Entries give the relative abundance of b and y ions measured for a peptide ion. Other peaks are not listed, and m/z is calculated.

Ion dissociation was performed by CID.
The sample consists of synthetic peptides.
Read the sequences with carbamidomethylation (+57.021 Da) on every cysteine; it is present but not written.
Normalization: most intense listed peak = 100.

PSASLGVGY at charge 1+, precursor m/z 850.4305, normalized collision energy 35
753.378 : 1 y8
669.357 : 43 b8
666.346 : 7 y7
612.335 : 100 b7
595.309 : 12 y6
513.267 : 24 b6
508.277 : 13 y5
456.245 : 19 b5
395.193 : 3 y4
343.161 : 8 b4
338.171 : 2 y3
256.129 : 4 b3

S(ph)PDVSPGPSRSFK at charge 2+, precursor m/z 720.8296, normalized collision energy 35
1294.546 : 1 b12
1061.574 : 6 y10
962.505 : 18 y9
875.473 : 17 y8
778.421 : 1 y7
663.239 : 91 b6
647.777 : 1 b12²⁺
637.330 : 100 y12²⁺
588.804 : 68 y11²⁺
566.186 : 2 b5
531.291 : 39 y10²⁺
530.727 : 2 b10²⁺
481.756 : 3 y9²⁺
479.154 : 7 b4
438.240 : 9 y8²⁺
381.213 : 4 y3
380.085 : 3 b3
265.058 : 2 b2

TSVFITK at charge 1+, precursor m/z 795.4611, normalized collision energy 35
694.413 : 7 y6
649.356 : 31 b6
607.381 : 44 y5
548.308 : 57 b5
508.313 : 100 y4
435.224 : 91 b4
361.245 : 59 y3
288.155 : 27 b3
248.160 : 23 y2

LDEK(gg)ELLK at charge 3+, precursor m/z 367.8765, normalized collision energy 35
842.425 : 4 b6
744.461 : 2 y5
729.341 : 3 b5
600.299 : 1 b4
502.324 : 19 y4
494.769 : 100 y7²⁺
478.258 : 3 b7²⁺
437.256 : 18 y6²⁺
421.716 : 7 b6²⁺
373.281 : 13 y3
358.161 : 22 b3
300.653 : 17 b4²⁺
260.197 : 16 y2
229.118 : 22 b2
187.144 : 4 y3²⁺
147.113 : 13 y1

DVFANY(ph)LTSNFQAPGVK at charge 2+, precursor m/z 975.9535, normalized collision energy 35
1804.794 : 10 b16
1648.704 : 2 b14
1589.736 : 3 y14
1551.652 : 78 b13
1518.699 : 14 y13
1480.614 : 35 b12
1404.656 : 13 y12
1352.556 : 22 b11
1205.487 : 24 b10
1161.626 : 43 y11
1091.444 : 32 b9
1048.542 : 45 y10
1004.412 : 23 b8
947.495 : 100 y9
918.440 : 14 y16²⁺
903.365 : 37 b7
868.906 : 43 y15²⁺
860.462 : 35 y8
795.372 : 10 y14²⁺
790.281 : 22 b6
746.420 : 39 y7
599.351 : 19 y6
581.317 : 4 y11²⁺
547.251 : 5 b5
474.251 : 3 y9²⁺
471.293 : 37 y5
433.208 : 3 b4
400.255 : 79 y4
362.171 : 4 b3
303.203 : 3 y3

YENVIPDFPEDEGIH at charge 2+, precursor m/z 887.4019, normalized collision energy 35
1268.579 : 9 y11
1155.495 : 100 y10
1058.443 : 2 y9
978.457 : 3 b8
943.416 : 3 y8
831.388 : 1 b7
796.347 : 6 y7
741.349 : 1 y13²⁺
619.309 : 31 b5
506.225 : 13 b4
407.156 : 4 b3
293.113 : 2 b2

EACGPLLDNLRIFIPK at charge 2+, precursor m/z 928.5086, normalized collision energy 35
1612.852 : 100 b14
1499.767 : 10 b13
1495.900 : 3 y13
1438.878 : 3 y12
1352.699 : 5 b12
1239.615 : 4 b11
1228.741 : 4 y10
1115.657 : 12 y9
1000.630 : 21 y8
970.430 : 2 b9
886.587 : 3 y7
863.987 : 16 y15²⁺
856.387 : 6 b8
855.456 : 3 b15²⁺
828.469 : 11 y14²⁺
806.929 : 8 b14²⁺
773.503 : 6 y6
750.387 : 9 b13²⁺
748.453 : 5 y13²⁺
741.360 : 7 b7
719.943 : 4 y12²⁺
676.853 : 3 b12²⁺
671.416 : 2 y11²⁺
628.276 : 2 b6
617.402 : 2 y5
614.874 : 1 y10²⁺
504.318 : 1 y4
357.250 : 3 y3

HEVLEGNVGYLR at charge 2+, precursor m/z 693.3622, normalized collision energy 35
1248.658 : 24 y11
1211.605 : 10 b11
1119.616 : 100 y10
1098.521 : 5 b10
1020.547 : 70 y9
935.458 : 5 b9
907.463 : 60 y8
878.437 : 11 b8
779.368 : 25 b7
778.421 : 56 y7
721.399 : 7 y6
665.325 : 12 b6
624.833 : 10 y11²⁺
608.304 : 31 b5
607.356 : 19 y5
606.306 : 18 b11²⁺
560.311 : 5 y10²⁺
510.777 : 4 y9²⁺
508.288 : 21 y4
479.261 : 20 b4
451.266 : 10 y3
390.188 : 15 b7²⁺
389.714 : 4 y7²⁺
366.177 : 24 b3
361.203 : 6 y6²⁺
333.166 : 3 b6²⁺
288.203 : 4 y2
267.109 : 41 b2

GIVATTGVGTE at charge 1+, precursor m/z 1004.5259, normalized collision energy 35
857.473 : 62 b10
834.420 : 28 y9
756.425 : 22 b9
735.352 : 60 y8
699.404 : 100 b8
664.315 : 35 y7
600.335 : 23 b7
563.267 : 38 y6
543.314 : 17 b6
462.219 : 9 y5
442.266 : 3 b5
405.198 : 2 y4
341.218 : 3 b4

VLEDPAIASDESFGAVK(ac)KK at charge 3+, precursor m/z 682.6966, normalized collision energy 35
974.007 : 7 y18²⁺
917.465 : 100 y17²⁺
852.944 : 20 y16²⁺
795.430 : 10 y15²⁺
654.843 : 4 y12²⁺
619.325 : 1 y11²⁺
457.229 : 3 b4
342.202 : 1 b3
213.160 : 3 b2

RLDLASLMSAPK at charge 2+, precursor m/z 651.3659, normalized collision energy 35
1145.623 : 3 y11
1058.566 : 100 b10
1032.539 : 3 y10
987.529 : 15 b9
917.512 : 26 y9
900.497 : 14 b8
804.428 : 3 y8
769.457 : 18 b7
733.391 : 3 y7
656.373 : 5 b6
569.341 : 5 b5
533.275 : 5 y5
498.303 : 3 b4
494.268 : 2 b9²⁺
402.718 : 1 y8²⁺
402.235 : 6 y4
385.219 : 22 b3
367.199 : 2 y7²⁺
315.203 : 4 y3
270.192 : 2 b2
244.166 : 31 y2